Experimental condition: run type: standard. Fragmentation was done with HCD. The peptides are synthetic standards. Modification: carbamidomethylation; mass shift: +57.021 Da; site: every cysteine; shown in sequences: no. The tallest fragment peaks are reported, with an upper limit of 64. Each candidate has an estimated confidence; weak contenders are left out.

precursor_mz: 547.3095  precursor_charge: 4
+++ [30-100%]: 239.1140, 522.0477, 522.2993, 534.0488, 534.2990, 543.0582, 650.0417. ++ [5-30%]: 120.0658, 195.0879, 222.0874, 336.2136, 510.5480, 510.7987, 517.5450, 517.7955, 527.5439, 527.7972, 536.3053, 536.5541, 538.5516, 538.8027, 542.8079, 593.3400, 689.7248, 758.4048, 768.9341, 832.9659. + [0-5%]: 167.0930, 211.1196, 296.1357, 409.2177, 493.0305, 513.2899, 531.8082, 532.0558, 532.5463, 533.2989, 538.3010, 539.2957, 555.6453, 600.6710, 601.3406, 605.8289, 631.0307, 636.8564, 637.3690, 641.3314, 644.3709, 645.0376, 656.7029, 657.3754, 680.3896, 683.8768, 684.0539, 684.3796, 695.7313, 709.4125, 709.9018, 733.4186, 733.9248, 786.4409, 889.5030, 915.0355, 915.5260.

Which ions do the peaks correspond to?
  120.07 y1
  336.21 y6²⁺
  786.44 y7
  605.83 y11²⁺
  683.88 y12²⁺
  733.42 y13²⁺
  768.93 y14²⁺
  832.97 y15²⁺
  555.65 y15³⁺
  889.50 y16²⁺
  593.34 y16³⁺
  631.03 y17³⁺
  650.04 y18³⁺
  695.73 y19³⁺
  522.05 y19⁴⁺
  239.11 b2
  296.14 b3
  409.22 b4
  522.30 b5
  601.34 b11²⁺
  636.86 b12²⁺
  758.40 b14²⁺
  600.67 b16³⁺
  656.70 b18³⁺
  689.72 b19³⁺
  211.12 a2
  542.81 precursor-H2O⁴⁺
  543.06 precursor-NH3⁴⁺
  167.09 int(HG-CO)
  195.09 int(HG)
  684.38 y12²⁺ isotope
  733.92 y13²⁺ isotope

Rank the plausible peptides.
THGLLQAVRPQAQDKRPAVT
Confidence: 99%